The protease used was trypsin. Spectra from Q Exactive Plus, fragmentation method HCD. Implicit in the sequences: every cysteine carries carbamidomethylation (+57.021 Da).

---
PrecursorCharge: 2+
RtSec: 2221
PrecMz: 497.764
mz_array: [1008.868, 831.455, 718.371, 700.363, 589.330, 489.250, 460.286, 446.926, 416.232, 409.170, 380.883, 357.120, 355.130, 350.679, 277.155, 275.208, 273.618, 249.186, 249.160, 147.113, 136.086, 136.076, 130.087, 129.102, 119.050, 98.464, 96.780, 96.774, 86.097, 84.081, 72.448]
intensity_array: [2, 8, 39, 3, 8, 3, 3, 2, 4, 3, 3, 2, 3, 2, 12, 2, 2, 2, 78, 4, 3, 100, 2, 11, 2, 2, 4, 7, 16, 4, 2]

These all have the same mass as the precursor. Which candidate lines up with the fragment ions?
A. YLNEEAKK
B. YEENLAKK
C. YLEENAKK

Select C (YLEENAKK). b and y ions matched: 6 for A, 4 for B and 8 for C.

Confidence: near certain
Peak assignments:
147.113  y1
275.208  y2
460.286  y4
589.330  y5
718.371  y6
831.455  y7
416.232  y7++
277.155  b2
129.102  y1-H2O
130.087  y1-NH3
700.363  y6-H2O
249.160  a2
489.250  precursor-NH3++
84.081  imm K-NH3
86.097  imm L/I
136.076  imm Y